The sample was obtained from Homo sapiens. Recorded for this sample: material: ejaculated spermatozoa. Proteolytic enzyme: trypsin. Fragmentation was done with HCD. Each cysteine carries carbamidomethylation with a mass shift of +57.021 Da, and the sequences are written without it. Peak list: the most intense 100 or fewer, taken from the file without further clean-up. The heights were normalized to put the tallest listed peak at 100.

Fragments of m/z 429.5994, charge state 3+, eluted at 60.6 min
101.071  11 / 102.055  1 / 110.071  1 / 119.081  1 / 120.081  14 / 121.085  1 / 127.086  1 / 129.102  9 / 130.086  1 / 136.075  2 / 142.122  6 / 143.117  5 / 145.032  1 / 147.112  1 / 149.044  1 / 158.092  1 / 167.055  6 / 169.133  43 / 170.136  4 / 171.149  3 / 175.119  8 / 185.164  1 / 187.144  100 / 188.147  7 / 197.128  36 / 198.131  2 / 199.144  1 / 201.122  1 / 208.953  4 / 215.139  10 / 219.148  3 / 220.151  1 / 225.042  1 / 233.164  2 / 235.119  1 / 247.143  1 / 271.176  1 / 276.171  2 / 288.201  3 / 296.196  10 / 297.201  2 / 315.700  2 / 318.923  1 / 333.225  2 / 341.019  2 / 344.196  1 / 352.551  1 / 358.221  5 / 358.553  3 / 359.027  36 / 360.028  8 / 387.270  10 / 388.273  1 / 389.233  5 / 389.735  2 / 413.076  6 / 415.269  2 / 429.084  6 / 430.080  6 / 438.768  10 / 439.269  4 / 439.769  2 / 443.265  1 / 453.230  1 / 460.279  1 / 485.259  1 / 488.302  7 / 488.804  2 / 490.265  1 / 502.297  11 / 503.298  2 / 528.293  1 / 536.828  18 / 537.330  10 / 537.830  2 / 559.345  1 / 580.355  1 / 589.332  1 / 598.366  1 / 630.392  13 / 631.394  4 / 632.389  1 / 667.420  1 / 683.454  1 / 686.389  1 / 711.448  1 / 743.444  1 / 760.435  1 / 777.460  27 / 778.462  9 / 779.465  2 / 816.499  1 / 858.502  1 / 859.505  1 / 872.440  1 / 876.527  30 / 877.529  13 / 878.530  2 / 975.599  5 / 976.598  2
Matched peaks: 120.081 Imm-F, 121.085 Imm-F 13C, 158.092 y1-NH3, 171.149 internal VV-CO, 175.119 y1, 187.144 a2, 188.147 a2 13C, 197.128 b2-H2O, 198.131 b2-H2O 13C, 199.144 internal VV, 215.139 b2, 219.148 internal VF-CO, 220.151 internal VF-CO 13C, 247.143 internal VF, 271.176 y2-NH3, 276.171 internal FK, 288.201 y2, 296.196 internal PVV, 297.201 internal PVV 13C, 315.700 y5++, 358.221 y9+++, 358.553 y9+++ 13C, 387.270 y3, 388.273 y3 13C, 389.233 y6++, 389.735 y6++ 13C, 438.768 y7++, 439.269 y7++ 13C, 439.769 y7++ 13C2, 443.265 internal PVVF, 488.302 y8++, 488.804 y8++ 13C, 490.265 internal VFKD, 502.297 y4, 503.298 y4 13C, 536.828 y9++, 537.330 y9++ 13C, 537.830 y9++ 13C2, 630.392 y5, 631.394 y5 13C, 686.389 internal PVVFKD, 760.435 y6-NH3, 777.460 y6, 778.462 y6 13C, 779.465 y6 13C2, 859.505 y7-NH3, 876.527 y7, 877.529 y7 13C, 878.530 y7 13C2, 975.599 y8, 976.598 y8 13C
Suggested sequence: TIPVVFKDVIR [99%]
Modified residues: none
Cleavages seen: 9 of 10
Protein match: DnaJ homolog subfamily B member 1 (DNAJB1, P25685)
Organism: Homo sapiens
Observed mass: 1285.776 Da